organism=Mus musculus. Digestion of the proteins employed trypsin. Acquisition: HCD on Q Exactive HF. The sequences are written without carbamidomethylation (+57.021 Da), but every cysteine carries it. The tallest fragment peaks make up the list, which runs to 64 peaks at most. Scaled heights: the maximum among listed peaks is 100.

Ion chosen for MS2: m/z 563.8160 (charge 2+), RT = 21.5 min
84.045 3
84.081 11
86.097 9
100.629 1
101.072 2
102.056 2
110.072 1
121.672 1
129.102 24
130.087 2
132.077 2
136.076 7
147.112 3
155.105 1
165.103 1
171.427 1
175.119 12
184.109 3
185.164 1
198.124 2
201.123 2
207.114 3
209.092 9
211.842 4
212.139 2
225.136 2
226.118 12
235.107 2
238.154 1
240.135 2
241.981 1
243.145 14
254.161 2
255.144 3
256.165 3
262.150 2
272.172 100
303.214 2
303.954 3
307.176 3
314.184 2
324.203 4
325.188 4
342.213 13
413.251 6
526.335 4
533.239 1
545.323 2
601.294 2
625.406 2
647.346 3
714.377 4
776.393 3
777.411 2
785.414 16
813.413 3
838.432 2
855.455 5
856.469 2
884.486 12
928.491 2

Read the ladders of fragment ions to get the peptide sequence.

The precursor at m/z 563.8160 with charge 2+ has a neutral mass of 1125.617 Da.

From the C-terminus, the y series, with water plus one proton (19.018) as its origin:
y1 175.119: +156.101 = R
y2 272.172: +97.053 = P
y 601.294: +329.122 = an unresolved gap
y 714.377: +113.083 = L/I
y 785.414: +71.037 = A
y 884.486: +99.072 = V
The gap from the last y ion to the whole peptide (MH+) is 242.14, which corresponds to perhaps E + L/I, or K + N (order unknown)

b fragments, read from the N-terminus, starting with one proton (1.007):
b2 243.145: +242.138 = perhaps E + L/I, or K + N (order unknown)
b3 342.213: +99.068 = V
b4 413.251: +71.038 = A
b5 526.335: +113.084 = L/I
b6 625.406: +99.071 = V
b8 855.455: +230.049 = perhaps D + D
MH+ - H2O - last b ion: 253.16 = perhaps P + R (order unknown)

Putting the steps together: <242.138>VALV<230.049>PR. This is not a full sequence. L is written for L/I.

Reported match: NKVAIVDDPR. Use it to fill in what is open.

NK accounts for the 242.138 gap (calc. 242.138).
DD accounts for the 230.049 gap (calc. 230.054).
Total: 1125.614 Da calculated, 1125.617 Da from the precursor.

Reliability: secure
What each peak is: 175.119 = y1; 272.172 = y2; 601.294 = y5; 714.377 = y6; 785.414 = y7; 884.486 = y8; 243.145 = b2; 342.213 = b3; 413.251 = b4; 526.335 = b5; 625.406 = b6; 855.455 = b8; 254.161 = y2-H2O; 255.144 = y2-NH3; 225.136 = b2-H2O; 226.118 = b2-NH3; 324.203 = b3-H2O; 325.188 = b3-NH3; 838.432 = b8-NH3; 84.081 = imm. K-NH3; 86.097 = imm. L/I